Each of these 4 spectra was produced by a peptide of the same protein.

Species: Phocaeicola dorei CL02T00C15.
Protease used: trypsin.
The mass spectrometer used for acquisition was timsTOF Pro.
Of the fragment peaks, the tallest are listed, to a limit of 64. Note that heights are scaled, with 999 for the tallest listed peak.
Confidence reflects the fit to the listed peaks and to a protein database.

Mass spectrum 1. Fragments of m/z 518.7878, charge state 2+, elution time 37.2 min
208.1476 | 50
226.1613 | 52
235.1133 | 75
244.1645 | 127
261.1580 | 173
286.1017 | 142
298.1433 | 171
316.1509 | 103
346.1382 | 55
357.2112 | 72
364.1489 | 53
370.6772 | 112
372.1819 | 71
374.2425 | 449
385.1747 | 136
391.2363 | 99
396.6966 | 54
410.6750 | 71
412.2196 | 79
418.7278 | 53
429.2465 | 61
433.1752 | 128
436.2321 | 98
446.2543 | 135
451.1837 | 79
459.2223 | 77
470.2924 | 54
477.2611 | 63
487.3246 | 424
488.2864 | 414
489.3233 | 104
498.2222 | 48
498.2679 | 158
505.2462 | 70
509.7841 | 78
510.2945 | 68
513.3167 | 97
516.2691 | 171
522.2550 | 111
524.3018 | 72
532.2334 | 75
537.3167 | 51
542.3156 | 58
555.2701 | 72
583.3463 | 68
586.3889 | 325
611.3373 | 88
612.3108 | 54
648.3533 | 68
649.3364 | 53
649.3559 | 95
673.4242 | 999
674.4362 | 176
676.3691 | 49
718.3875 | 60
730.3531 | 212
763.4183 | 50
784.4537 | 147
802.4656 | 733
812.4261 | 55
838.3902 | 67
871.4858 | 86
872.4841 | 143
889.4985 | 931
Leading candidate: FSESVLLNK
ID confidence: very high, 99%
Runners-up: none
Fragment ions:
y(4)^2	244.1645
y(2)	261.1580
int ESV	316.1509
b(3)-18	346.1382
y(3)-17	357.2112
b(3)	364.1489
y(3)	374.2425
b(4)-18	433.1752
b(4)	451.1837
y(4)-17	470.2924
y(4)	487.3246
parent-18^2	509.7841
b(5)-18	532.2334
y(5)	586.3889
y(6)	673.4242
y(7)-18	784.4537
y(7)	802.4656
y(8)-18	871.4858
y(8)-17	872.4841
y(8)	889.4985

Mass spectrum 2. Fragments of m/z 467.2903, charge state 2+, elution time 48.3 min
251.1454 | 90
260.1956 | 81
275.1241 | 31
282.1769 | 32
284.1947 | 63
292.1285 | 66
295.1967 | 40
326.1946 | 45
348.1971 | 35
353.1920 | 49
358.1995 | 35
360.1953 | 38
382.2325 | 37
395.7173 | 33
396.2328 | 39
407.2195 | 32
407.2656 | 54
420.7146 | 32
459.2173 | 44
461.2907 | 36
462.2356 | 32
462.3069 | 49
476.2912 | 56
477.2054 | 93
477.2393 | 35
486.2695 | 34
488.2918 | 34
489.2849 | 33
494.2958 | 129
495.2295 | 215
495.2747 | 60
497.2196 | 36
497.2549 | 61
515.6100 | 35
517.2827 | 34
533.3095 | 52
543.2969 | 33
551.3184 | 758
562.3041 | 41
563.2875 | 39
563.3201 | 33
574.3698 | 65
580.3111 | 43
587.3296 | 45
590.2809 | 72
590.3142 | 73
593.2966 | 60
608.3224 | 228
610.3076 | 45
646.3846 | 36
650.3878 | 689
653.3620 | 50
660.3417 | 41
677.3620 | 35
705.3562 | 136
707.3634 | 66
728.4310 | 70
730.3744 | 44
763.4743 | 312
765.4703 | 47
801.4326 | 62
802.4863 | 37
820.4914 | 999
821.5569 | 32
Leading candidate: IGLVGSFLK
ID confidence: very high, 99%
Runners-up: none
Fragment ions:
y(2)	260.1956
b(3)	284.1947
int GSF	292.1285
y(7)^2	382.2325
y(3)	407.2656
y(4)-18	476.2912
y(4)	494.2958
y(5)-18	533.3095
y(5)	551.3184
y(6)	650.3878
y(7)	763.4743
y(8)-18	802.4863
y(8)	820.4914

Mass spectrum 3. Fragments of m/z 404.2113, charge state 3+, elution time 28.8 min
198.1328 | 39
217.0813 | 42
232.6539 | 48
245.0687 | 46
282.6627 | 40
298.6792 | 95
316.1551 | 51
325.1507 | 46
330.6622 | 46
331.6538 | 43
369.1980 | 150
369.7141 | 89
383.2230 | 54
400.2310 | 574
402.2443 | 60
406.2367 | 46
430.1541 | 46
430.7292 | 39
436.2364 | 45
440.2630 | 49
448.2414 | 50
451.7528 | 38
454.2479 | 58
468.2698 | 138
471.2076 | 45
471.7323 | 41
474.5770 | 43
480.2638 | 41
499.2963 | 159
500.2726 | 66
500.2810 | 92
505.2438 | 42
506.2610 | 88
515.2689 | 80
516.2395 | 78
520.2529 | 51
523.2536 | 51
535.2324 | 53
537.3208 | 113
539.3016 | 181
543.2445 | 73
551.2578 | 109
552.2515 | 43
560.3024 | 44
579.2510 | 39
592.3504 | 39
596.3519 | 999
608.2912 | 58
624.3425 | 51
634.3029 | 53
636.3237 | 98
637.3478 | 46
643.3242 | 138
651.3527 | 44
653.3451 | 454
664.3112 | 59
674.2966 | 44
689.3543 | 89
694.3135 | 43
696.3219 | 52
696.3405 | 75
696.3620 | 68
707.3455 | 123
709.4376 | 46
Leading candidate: SLDEINAVGHR
ID confidence: very high, 99%
Runners-up: none
Fragment ions:
b(3)	316.1551
y(3)	369.1980
y(8)^2	448.2414
y(4)	468.2698
y(5)	539.3016
y(6)-17	636.3237
y(6)	653.3451

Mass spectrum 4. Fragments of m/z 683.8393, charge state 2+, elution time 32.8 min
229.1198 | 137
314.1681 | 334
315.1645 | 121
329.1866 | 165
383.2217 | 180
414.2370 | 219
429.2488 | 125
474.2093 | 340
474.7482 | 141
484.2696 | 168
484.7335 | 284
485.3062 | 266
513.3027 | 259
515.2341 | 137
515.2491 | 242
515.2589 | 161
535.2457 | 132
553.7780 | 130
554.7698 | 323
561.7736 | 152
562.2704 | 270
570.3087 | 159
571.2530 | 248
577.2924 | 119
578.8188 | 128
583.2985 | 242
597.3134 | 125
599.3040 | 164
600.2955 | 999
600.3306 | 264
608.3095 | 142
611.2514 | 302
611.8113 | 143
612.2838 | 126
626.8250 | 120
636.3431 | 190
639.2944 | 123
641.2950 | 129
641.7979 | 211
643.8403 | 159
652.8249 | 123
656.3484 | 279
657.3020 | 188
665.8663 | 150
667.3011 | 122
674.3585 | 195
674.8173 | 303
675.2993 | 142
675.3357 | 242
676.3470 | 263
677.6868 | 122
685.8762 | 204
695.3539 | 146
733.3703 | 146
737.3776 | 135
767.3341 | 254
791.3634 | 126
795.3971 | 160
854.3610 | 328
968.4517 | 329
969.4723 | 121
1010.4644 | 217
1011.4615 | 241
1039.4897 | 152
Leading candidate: SGVLGVSGVSSDM(ox)R
ID confidence: very high, 99%
Runners-up: none
Fragment ions:
b(5)	414.2370
a(6)	485.3062
b(6)	513.3027
y(11)^2	562.2704
b(7)	600.3306
y(5)	611.2514
y(12)^2	611.8113
parent-18^2	674.8173
y(7)	767.3341
y(8)	854.3610
y(10)	1010.4644
y(10) 13C	1011.4615

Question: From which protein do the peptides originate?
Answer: Acetate kinase (ackA, A0A5C6L1Q2).

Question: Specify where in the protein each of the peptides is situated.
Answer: IGLVGSFLK (34-42), SLDEINAVGHR (81-91), FSESVLLNK (99-107), SGVLGVSGVSSDMR (272-285).

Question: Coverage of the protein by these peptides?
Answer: Out of 398 residues, 43; that is 11%.